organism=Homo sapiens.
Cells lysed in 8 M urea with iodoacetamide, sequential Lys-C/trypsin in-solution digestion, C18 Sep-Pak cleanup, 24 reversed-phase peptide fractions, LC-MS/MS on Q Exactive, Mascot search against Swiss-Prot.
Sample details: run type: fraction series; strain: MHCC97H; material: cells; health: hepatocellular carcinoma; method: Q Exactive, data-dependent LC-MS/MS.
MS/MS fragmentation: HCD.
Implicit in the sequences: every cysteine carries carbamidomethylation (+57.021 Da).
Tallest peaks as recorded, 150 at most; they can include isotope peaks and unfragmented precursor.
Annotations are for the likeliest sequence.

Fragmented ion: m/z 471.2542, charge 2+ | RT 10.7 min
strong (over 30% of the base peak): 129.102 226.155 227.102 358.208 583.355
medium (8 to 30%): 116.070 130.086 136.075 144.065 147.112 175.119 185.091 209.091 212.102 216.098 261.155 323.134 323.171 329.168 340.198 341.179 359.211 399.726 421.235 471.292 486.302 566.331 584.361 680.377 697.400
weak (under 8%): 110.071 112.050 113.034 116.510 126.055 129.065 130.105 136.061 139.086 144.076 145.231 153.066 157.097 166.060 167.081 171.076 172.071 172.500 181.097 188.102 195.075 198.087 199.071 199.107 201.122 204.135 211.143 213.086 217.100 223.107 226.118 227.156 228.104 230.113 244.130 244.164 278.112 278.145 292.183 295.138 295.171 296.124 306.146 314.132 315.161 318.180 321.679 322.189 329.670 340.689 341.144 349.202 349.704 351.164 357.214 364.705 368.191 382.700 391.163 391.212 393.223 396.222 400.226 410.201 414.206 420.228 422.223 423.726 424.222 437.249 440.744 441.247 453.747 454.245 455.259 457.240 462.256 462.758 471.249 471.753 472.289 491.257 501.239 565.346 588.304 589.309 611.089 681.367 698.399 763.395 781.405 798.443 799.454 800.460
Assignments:
147.11 y1 +K
261.16 y2 +N
358.21 y3 +P
486.30 y4 +K
583.36 y5 +P
292.18 y5++
697.40 y6 +N
349.20 y6++
798.44 y7 +T
399.73 y7++
144.07 b1 +(ac)-T
341.18 b6++
129.10 y1-H2O
130.09 y1-NH3
244.13 y2-NH3
340.20 y3-H2O
566.33 y5-NH3
680.38 y6-NH3
340.69 y6-NH3++
391.21 y7-NH3++
227.10 b2-H2O
341.14 b3-H2O
116.07 a1
188.10 TN-CO internal
198.09 TN-H2O internal
212.10 NP internal
216.10 TN internal
226.16 PK internal
437.25 NPKP internal
441.25 TNPK internal
130.11 y1-H2O 13C
217.10 TN internal 13C
227.16 PK internal 13C
228.10 b2-H2O 13C
349.70 y6++ 13C
359.21 y3 13C
400.23 y7++ 13C
584.36 y5 13C
698.40 y6 13C
799.45 y7 13C
800.46 y7 13C2
ID: (ac)-TTNPKPNK (confident)
Modified residues: acetylation on the N-terminus | Molecular formula: C40H68N12O14 | Calculated monoisotopic mass: 940.4978 Da | Precursor error: -4.2 ppm | Backbone bonds with an ion: 7 of 7 | Source protein: Transcription factor MafK (MAFK, O60675) | Neutral mass: 940.494 Da